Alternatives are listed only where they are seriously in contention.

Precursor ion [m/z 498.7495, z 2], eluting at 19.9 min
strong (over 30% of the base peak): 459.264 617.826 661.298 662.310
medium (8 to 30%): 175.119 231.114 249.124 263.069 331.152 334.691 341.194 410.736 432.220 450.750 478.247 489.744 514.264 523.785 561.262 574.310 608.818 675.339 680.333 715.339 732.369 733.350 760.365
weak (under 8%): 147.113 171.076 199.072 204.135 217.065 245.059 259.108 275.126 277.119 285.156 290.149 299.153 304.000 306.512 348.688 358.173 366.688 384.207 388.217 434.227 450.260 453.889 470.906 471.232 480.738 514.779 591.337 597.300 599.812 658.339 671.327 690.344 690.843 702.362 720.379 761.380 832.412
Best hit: EFEIHHGK - 99%
Modifications: none
Calculated mass: 995.4825 Da
Measured neutral mass: 995.484 Da
Ions assigned:
ion	m/z
y1	147.113
y2	204.135
y3	341.194
y5	591.337
y6	720.379
y7++	434.227
b2	277.119
y4-NH3++	231.114
y5-NH3	574.310
b2-H2O	259.108
a2	249.124
parent-H2O++	489.744

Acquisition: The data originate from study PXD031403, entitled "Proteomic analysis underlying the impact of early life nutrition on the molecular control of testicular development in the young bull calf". The sample under study is from Bos taurus. Holstein bull calves were fed a high or moderate plane of nutrition for the first 12 weeks of life. Testes parenchyma proteomes were compared to see how early life nutrition affects testicular development. The sample: material: testes parenchyma. The peptides result from digestion with trypsin. The measurements used Q Exactive as the mass spectrometer and HCD for fragmentation.